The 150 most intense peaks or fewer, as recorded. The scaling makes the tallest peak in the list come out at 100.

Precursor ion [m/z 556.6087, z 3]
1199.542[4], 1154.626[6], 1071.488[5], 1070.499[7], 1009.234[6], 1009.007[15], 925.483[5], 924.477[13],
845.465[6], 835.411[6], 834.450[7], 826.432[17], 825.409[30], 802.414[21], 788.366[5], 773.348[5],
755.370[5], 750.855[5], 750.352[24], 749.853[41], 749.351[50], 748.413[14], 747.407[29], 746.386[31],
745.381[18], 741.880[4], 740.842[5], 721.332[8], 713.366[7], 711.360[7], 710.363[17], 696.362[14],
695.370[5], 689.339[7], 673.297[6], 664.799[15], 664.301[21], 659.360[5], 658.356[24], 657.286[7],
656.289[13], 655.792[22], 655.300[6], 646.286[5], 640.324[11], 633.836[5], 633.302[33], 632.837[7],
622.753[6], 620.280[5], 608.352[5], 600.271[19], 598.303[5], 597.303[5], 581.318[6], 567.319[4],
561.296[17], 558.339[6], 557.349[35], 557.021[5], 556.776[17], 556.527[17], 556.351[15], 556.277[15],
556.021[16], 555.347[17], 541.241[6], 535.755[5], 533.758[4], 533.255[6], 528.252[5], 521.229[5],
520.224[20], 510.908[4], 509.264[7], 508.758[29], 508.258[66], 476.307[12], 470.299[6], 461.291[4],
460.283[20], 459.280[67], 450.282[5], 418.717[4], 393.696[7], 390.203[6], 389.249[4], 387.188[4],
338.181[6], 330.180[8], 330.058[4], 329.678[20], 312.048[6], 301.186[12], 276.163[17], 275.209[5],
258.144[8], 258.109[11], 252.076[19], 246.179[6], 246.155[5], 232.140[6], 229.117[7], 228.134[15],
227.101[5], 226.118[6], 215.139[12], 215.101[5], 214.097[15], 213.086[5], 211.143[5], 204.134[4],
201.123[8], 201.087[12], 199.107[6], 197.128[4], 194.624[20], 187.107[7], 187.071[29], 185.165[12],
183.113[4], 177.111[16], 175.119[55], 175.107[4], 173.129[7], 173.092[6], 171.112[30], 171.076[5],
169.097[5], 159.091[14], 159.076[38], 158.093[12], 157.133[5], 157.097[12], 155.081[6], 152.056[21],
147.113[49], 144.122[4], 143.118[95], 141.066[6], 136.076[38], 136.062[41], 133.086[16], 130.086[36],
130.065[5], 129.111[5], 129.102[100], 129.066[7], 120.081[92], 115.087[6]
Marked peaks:
- 147.113: y1
- 1070.499: y8
- 535.755: y8(2+)
- 1199.542: y9
- 600.271: y9(2+)
- 664.301: y10(2+)
- 749.351: y12(2+)
- 171.112: b2
- 228.134: b3
- 129.102: y1-H2O
- 130.086: y1-NH3
- 258.144: y2-H2O
- 655.300: y10-H2O(2+)
- 655.792: y10-NH3(2+)
- 740.842: y12-NH3(2+)
- 143.118: a2
- 136.076: immonium Y
- 144.122: a2 M+1
- 656.289: y10-NH3(2+) M+1
- 664.799: y10(2+) M+1
- 749.853: y12(2+) M+1
- 750.352: y12(2+) M+2
- 750.855: y12(2+) M+3
Putative IDs:
1) GLGLQEMYRTENEK | 0.99
Mods: none
Molecular formula: C70H114N20O25S
Theoretical neutral mass: 1666.7985 Da
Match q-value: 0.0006
Protein match: Lactoylglutathione lyase (CCNA_01375, A0A0H3C7Y0)
Organism: Caulobacter vibrioides
Residues whose order the peaks leave open: G1-L2, M7-E13
Likely also present: KPVGGGAEEVLLDEEK (3+), giving y4 520.224, b8 696.362, b9 825.409, y7 845.465, b10 924.477

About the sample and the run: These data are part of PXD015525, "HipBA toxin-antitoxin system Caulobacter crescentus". Species sampled: Caulobacter vibrioides NA1000. Recorded for this sample: strain: NA1000; material: cells; genotype: wild type; time: exponential phase; medium: PYE; extract: SCX fraction, IMAC phosphopeptide enrichment. Digest: trypsin. MS/MS on Q Exactive, fragmentation by HCD.